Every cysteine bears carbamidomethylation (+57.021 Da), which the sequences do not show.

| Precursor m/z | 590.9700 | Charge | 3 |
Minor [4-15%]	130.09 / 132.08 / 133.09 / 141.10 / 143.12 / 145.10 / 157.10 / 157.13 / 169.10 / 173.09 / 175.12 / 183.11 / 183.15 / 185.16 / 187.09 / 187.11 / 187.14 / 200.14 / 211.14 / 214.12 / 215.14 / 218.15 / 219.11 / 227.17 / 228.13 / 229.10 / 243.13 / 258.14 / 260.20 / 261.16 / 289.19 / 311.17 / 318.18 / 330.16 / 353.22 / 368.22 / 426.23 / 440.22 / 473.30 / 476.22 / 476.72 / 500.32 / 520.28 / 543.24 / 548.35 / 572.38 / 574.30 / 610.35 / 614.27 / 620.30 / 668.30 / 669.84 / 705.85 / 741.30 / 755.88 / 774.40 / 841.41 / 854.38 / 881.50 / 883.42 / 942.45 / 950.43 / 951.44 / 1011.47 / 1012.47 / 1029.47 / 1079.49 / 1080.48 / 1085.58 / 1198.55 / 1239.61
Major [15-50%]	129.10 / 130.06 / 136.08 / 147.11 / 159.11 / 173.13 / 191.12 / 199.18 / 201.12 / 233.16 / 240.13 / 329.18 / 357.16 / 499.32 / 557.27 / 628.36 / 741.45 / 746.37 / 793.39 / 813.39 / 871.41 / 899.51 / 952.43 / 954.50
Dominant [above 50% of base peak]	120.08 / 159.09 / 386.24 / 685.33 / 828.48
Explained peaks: y1 +K at 147.11; y2 +A at 218.15; y3 +A at 289.19; y3++ at 145.10; y4 +P at 386.24; y5 +L at 499.32; y6 +E at 628.36; y7 +L at 741.45; y8 +S at 828.48; y9 +A at 899.51; y10 +W at 1085.58; b2 +KA at 200.14; b3 +E at 329.18; b4 +P at 426.23; b5 +M at 557.27; b6 +Q at 685.33; b7 +W at 871.41; b8 +A at 942.45; b9 +S at 1029.47; y1-H2O at 129.10; y1-NH3 at 130.09; y2-NH3 at 201.12; y6-H2O at 610.35; y9-H2O at 881.50; b2-NH3 at 183.11; b3-H2O at 311.17; b6-NH3 at 668.30; b7-NH3 at 854.38; b9-H2O at 1011.47; int. PA-CO at 141.10; int. PA at 169.10; int. LP-CO at 183.15; int. LP at 211.14; int. LE-CO at 215.14; int. PM at 229.10; int. PAA at 240.13; int. LE at 243.13; int. SLE at 330.16; int. LPAA at 353.22; int. PMQ at 357.16; int. PMQW at 543.24; int. PMQWA at 614.27; Imm-W at 159.09; b9-H2O 13C at 1012.47
Rank 1: KAEPMQWASLELPAAK with an M+1 precursor
ID confidence: probable
Theoretical neutral mass: 1768.9182 Da; Cleavages seen: 14 of 15; Order not fixed by the main ion series: K1-A2

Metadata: The sample was prepared from Homo sapiens. Peptides were generated by digestion with trypsin. Peptide fragmentation: HCD.